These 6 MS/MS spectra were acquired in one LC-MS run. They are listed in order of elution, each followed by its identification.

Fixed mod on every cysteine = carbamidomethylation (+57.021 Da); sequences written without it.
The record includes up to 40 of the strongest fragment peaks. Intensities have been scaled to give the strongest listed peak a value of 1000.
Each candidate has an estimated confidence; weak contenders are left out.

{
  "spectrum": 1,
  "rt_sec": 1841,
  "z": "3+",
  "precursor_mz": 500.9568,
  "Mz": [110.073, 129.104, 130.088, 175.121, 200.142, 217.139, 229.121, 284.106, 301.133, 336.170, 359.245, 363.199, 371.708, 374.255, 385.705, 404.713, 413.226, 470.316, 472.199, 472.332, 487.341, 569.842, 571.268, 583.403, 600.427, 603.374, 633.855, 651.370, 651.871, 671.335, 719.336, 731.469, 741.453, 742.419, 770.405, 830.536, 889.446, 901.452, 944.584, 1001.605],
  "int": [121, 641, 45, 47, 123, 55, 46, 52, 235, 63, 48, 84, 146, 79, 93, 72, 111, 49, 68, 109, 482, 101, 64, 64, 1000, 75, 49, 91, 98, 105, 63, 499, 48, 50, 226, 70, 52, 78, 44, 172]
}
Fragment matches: y3 (374.255), y4 (487.341), y5 (600.427), y6 (731.469), y7 (830.536), y8 (944.584), y9 (1001.605), y10++ (569.842), y11++ (651.370), b2 (200.142), b6 (671.335), b6++ (336.170), b7 (770.405), b7++ (385.705), b8 (901.452), y1-H2O (129.104), y1-NH3 (130.088), y4-NH3 (470.316), y5-NH3 (583.403), b11-NH3++ (633.855), YH internal (301.133), YHGN internal (472.199), immonium H (110.073), y11++ M+1 (651.871)
Hits:
  AKYHGNVMLLRAK (99%)
Bonds covered: 9 of 12
Protein's organism: Homo sapiens
Neutral mass: 1499.849 Da

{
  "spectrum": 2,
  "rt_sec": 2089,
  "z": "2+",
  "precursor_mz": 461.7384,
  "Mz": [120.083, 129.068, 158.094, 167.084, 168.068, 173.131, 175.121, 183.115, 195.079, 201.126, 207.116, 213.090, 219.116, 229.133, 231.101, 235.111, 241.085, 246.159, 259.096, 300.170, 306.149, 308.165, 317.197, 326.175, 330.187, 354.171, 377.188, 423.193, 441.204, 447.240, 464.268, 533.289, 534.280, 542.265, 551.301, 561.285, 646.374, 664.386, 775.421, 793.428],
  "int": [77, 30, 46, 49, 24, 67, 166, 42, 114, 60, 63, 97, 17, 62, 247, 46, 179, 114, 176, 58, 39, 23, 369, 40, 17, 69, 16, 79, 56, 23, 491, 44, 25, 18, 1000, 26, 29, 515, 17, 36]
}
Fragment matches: y1 (175.121), y2 (246.159), y3 (317.197), y4 (464.268), y5 (551.301), y6 (664.386), y7 (793.428), b2 (259.096), y1-NH3 (158.094), y2-NH3 (229.133), y3-NH3 (300.170), y4-NH3 (447.240), y5-H2O (533.289), y5-NH3 (534.280), y6-H2O (646.374), y7-H2O (775.421), b2-H2O (241.085), b3-H2O (354.171), b4-H2O (441.204), a2 (231.101), LS-CO internal (173.131), LS-H2O internal (183.115), LS internal (201.126), SF-CO internal (207.116), FA internal (219.116), SF internal (235.111), SFA internal (306.149), SFAA internal (377.188), immonium F (120.083)
Hits:
  Q[Deamidated]ELSFAAR (99%)
Bonds covered: 7 of 7
Protein's organism: Homo sapiens
Neutral mass: 921.462 Da

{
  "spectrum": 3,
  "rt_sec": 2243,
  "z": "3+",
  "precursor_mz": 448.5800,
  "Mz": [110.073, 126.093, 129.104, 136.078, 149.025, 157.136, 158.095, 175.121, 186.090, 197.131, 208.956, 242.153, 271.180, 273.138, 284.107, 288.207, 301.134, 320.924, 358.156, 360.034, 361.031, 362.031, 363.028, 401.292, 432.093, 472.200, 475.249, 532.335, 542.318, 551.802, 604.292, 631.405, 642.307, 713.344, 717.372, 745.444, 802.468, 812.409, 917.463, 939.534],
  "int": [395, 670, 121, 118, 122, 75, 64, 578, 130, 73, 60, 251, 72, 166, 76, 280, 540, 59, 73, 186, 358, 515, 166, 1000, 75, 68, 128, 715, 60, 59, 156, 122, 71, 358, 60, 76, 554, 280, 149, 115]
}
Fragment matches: y1 (175.121), y2 (288.207), y3 (401.292), y4 (532.335), y5 (631.405), y6 (745.444), y7 (802.468), y8 (939.534), y9++ (551.802), b2 (242.153), b6 (713.344), b7 (812.409), y1-NH3 (158.095), y2-NH3 (271.180), YH-CO internal (273.138), YH internal (301.134), YHG internal (358.156), YHGN internal (472.200), immonium H (110.073), immonium Y (136.078)
Hits:
  [Acetyl]-AKYHGNVMLLR (90%)
Bonds covered: 9 of 10
Protein's organism: Homo sapiens
Neutral mass: 1342.718 Da

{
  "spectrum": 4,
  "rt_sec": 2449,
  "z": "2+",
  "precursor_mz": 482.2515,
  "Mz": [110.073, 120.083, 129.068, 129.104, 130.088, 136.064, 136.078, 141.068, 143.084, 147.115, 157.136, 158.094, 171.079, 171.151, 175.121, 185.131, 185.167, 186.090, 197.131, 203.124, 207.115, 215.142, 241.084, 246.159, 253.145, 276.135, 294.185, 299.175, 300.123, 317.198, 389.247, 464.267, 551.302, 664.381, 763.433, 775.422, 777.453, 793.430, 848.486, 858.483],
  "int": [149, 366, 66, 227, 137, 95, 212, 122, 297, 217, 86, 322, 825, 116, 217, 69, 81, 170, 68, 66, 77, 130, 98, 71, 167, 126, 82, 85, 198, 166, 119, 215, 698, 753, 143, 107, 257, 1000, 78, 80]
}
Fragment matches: y1 (175.121), y2 (246.159), y3 (317.198), y4 (464.267), y5 (551.302), y6 (664.381), y7 (793.430), b1 (171.079), b2 (300.123), y1-NH3 (158.094), y7-H2O (775.422), a1 (143.084), immonium F (120.083)
Hits:
  [Acetyl]-QELSFAAR (99%)
Bonds covered: 7 of 7
Protein's organism: Homo sapiens
Neutral mass: 962.488 Da

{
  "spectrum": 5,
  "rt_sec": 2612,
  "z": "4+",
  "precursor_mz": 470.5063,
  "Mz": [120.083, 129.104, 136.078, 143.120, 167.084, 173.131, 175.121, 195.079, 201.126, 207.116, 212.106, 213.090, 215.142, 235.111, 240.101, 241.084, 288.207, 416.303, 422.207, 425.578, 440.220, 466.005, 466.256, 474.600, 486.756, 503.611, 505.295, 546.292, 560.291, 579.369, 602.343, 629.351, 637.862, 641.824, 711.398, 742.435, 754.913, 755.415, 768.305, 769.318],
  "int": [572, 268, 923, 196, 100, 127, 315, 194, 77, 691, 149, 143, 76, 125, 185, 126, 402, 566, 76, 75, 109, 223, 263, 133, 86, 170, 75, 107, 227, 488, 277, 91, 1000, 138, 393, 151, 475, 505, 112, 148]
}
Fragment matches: y1 (175.121), y2 (288.207), y3 (416.303), y4 (579.369), y5 (742.435), y9++ (602.343), y10++ (637.862), y10+++ (425.578), y11++ (711.398), y11+++ (474.600), y12++ (754.913), y12+++ (503.611), y10-NH3++ (629.351), b2-H2O (240.101), b2-NH3 (241.084), b4-H2O (440.220), b9-H2O++ (486.756), b10-H2O++ (560.291), b11-H2O++ (641.824), precursor-H2O++++ (466.005), precursor-NH3++++ (466.256), LS-CO internal (173.131), LS internal (201.126), SF-CO internal (207.116), SF internal (235.111), immonium F (120.083), immonium Y (136.078), y12++ M+1 (755.415)
Hits:
  QELSFAARSFYYKLR (99%)
Bonds covered: 9 of 14
Protein's organism: Homo sapiens
Neutral mass: 1877.996 Da

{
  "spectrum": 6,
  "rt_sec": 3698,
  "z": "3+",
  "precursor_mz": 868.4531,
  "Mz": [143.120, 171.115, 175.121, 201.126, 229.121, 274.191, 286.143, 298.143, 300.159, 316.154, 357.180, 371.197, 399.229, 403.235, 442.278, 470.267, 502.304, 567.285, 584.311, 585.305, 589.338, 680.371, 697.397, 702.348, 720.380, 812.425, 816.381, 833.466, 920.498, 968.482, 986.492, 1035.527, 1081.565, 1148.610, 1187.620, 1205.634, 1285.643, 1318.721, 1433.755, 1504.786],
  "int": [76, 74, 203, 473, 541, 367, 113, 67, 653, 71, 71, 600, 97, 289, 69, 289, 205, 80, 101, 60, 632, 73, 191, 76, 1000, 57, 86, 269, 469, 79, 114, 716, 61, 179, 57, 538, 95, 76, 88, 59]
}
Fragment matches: y1 (175.121), y2 (274.191), y3 (403.235), y4 (502.304), y5 (589.338), y6 (720.380), y7 (833.466), y8 (920.498), y9 (1035.527), y10 (1148.610), y11 (1205.634), y12 (1318.721), y13 (1433.755), y14 (1504.786), b2 (229.121), b3 (300.159), b4 (371.197), b5 (470.267), b6 (584.311), b7 (697.397), b8 (812.425), b10 (986.492), b13 (1285.643), y11-H2O (1187.620), b6-NH3 (567.285), b7-NH3 (680.371), b10-H2O (968.482), b11-H2O (1081.565), a2 (201.126), AV-CO internal (143.120), AV internal (171.115), DLG internal (286.143), LDS-H2O internal (298.143), LDS internal (316.154), ADLG internal (357.180), DLGL internal (399.229)
Hits:
  DLAAVNLDSSLADLGLDSLMSVEVR (99%)
Bonds covered: 22 of 24
Protein's organism: Homo sapiens
Neutral mass: 2602.337 Da

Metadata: Material from Homo sapiens was analysed. Digested with trypsin. Frag. method: HCD.